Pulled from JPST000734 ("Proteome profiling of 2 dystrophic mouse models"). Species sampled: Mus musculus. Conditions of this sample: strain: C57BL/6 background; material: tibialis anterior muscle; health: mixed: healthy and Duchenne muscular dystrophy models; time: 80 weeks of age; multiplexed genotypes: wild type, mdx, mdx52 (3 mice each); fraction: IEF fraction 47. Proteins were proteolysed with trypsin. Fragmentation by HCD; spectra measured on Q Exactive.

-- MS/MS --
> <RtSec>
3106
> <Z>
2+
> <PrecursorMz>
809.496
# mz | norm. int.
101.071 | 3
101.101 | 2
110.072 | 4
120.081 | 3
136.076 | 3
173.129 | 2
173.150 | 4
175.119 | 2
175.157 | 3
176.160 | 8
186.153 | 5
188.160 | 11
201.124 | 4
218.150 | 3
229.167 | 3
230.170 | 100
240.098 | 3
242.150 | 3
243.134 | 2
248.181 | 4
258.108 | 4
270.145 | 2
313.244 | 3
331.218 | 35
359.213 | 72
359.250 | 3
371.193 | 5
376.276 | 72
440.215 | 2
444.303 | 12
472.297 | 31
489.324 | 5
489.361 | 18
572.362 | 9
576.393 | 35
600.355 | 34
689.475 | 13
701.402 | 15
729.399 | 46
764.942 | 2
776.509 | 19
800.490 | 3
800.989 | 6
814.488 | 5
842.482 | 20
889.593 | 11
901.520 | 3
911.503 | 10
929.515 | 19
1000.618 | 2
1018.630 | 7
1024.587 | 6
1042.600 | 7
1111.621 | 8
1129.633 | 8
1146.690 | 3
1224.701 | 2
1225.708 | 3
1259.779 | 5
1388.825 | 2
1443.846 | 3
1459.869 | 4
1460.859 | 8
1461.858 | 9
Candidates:
1. (tmt)-ELQELSLSIK(tmt) - near certain
Mods: a TMT 6/10/11-plex tag on the N-terminus and a TMT 6/10/11-plex tag on K10
Monoisotopic mass: 1616.9755 Da
Intensity explained: 87%
Bonds covered: 9 of 9
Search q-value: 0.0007
Species: Mus musculus
Observed mass: 1616.977 Da
Explained peaks: 376.28 (y1); 489.36 (y2); 576.39 (y3); 689.48 (y4); 776.51 (y5); 889.59 (y6); 1018.63 (y7); 1146.69 (y8); 1259.78 (y9); 359.21 (b1); 472.30 (b2); 600.36 (b3); 729.40 (b4); 842.48 (b5); 929.52 (b6); 1042.60 (b7); 1129.63 (b8); 359.25 (y1-NH3); 1000.62 (y7-H2O); 911.50 (b6-H2O); 1024.59 (b7-H2O); 1111.62 (b8-H2O); 1224.70 (b9-H2O); 331.22 (a1); 444.30 (a2); 572.36 (a3); 701.40 (a4); 814.49 (a5); 901.52 (a6); 800.49 (precursor-H2O^2); 800.99 (precursor-NH3^2); 173.13 (internal-LS-CO); 201.12 (internal-LS); 240.10 (internal-QE-H2O); 242.15 (internal-LQ); 243.13 (internal-EL); 258.11 (internal-QE); 371.19 (internal-LQE); 101.07 (imm. Q); 230.17 (intact tag); 1225.71 (b9-H2O iso1)